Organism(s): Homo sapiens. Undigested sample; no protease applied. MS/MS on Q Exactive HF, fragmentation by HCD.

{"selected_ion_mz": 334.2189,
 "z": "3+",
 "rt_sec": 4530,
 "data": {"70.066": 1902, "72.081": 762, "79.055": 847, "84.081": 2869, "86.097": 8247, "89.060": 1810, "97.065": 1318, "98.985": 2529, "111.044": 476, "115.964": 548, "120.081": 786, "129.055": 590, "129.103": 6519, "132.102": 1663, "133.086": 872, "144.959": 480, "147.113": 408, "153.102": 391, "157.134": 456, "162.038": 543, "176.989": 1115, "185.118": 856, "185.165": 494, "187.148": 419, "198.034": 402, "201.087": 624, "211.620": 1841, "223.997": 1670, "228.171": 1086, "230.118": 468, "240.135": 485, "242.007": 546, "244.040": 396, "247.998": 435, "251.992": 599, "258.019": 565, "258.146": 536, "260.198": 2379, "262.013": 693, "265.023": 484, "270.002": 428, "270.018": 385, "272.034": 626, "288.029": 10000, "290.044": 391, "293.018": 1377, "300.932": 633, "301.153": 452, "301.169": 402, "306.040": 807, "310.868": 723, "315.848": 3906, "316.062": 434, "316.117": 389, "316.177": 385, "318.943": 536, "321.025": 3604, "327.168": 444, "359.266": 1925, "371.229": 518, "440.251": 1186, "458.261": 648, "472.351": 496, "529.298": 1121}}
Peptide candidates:
* KELSALVKL (prob. 99%)
Modified residues: none; Chemical formula: C46H85N11O13; Theoretical neutral mass: 999.6328 Da; Matched intensity: 28%; Protein match: Protein SGT1 homolog (SUGT1, Q9Y2Z0); Protein positions: 204-212; Precursor neutral mass: 999.635 Da
Peak labels:
132.10 y1
260.20 y2
359.27 y3
472.35 y4
258.15 b2
371.23 b3
458.26 b4
529.30 b5
240.14 b2-H2O
440.25 b4-H2O
72.08 immonium V
84.08 immonium K-NH3
86.10 immonium L/I